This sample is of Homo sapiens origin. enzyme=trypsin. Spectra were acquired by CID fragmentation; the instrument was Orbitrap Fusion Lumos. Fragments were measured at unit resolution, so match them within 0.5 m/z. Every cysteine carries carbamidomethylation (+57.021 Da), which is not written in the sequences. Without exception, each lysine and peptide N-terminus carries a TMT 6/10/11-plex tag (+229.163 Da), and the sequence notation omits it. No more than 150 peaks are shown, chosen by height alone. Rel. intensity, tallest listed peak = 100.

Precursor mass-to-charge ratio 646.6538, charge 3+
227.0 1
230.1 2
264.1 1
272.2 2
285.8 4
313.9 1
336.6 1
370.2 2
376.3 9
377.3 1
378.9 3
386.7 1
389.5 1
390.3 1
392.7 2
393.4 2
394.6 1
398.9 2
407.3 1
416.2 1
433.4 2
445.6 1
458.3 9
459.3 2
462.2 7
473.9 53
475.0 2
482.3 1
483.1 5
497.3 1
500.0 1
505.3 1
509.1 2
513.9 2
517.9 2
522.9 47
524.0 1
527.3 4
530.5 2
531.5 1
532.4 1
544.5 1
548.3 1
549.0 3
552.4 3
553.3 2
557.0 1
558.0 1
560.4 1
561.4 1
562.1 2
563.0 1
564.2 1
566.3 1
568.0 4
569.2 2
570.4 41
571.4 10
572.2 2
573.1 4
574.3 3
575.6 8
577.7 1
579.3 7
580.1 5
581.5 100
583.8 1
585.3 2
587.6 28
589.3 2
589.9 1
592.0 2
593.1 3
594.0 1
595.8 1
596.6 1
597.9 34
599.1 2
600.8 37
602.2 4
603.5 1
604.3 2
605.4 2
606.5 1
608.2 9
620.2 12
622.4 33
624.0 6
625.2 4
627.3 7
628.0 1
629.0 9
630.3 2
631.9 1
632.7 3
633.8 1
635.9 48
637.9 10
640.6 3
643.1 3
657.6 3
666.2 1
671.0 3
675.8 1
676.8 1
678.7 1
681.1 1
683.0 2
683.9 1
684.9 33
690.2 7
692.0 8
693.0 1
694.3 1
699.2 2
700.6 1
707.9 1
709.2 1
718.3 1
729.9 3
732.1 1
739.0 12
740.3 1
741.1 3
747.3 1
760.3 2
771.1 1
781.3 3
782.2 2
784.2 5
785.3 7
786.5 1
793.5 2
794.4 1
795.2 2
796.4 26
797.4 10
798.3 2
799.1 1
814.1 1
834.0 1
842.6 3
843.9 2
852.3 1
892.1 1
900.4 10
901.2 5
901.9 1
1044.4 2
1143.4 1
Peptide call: IDS(ph)RPPS(ph)PEPPK
Certainty: almost certain, 99%
Also possible: -
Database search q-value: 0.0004
Taxon: Homo sapiens
Observed mass: 1936.940 Da
Fragment matches: 376.3 is y(1), 377.3 is y(1) 13C, 433.4 is y(6)-H3PO4^2, 458.3 is b(2), 459.3 is b(2) 13C, 522.9 is b(7)-H3PO4^2, 527.3 is b(3)-H3PO4, 552.4 is y(3)-H2O, 570.4 is y(3), 579.3 is y(8)^2, 608.2 is y(9)-H3PO4^2 or b(3)-NH3, 620.2 is b(8)^2, 635.9 is b(9)-H3PO4^2, 684.9 is b(9)^2, 692.0 is y(10)-H3PO4^2, 741.1 is y(10)^2, 781.3 is b(4), 782.2 is b(4) 13C, 796.4 is y(5), 797.4 is y(5) 13C